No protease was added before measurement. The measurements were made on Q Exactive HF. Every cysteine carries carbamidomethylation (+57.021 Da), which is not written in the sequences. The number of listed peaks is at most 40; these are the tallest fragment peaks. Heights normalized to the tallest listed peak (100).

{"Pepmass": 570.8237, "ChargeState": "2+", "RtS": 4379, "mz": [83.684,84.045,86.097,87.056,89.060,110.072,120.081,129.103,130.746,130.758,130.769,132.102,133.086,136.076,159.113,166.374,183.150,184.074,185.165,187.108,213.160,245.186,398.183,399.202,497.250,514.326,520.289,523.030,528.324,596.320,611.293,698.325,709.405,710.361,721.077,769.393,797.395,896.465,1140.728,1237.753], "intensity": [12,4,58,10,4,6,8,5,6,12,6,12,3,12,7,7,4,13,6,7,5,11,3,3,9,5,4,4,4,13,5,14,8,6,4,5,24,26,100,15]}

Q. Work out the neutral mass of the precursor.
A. 1139.633 Da; that is (m/z − 1.00728) times 2.

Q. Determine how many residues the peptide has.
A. 10 residues.

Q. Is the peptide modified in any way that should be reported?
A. No, there is none to report.

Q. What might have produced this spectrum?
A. VSNPYHVVIL, probability 99%

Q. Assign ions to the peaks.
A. imm(L/I) = 86.097; b8 = 896.465; b7 = 797.395; b6 = 698.325; PYHVV internal = 596.320; y1 = 132.102; imm(Y) = 136.076; y2 = 245.186; imm(N) = 87.056; PYHV internal = 497.250; PYHVVI internal = 709.405; b2 = 187.108; a2 = 159.113; imm(H) = 110.072; b7 2+ = 399.202; PYH internal = 398.183

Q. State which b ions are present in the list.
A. b2, b6, b7 and b8.

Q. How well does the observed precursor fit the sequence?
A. Error -0.9 ppm vs. calculated m/z 570.8242.

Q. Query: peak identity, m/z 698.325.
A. Ion: b6. m/z: 698.325. Corresponds to the first 6 residues (VSNPYH), charge 1+.

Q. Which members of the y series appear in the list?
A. y1 and y2.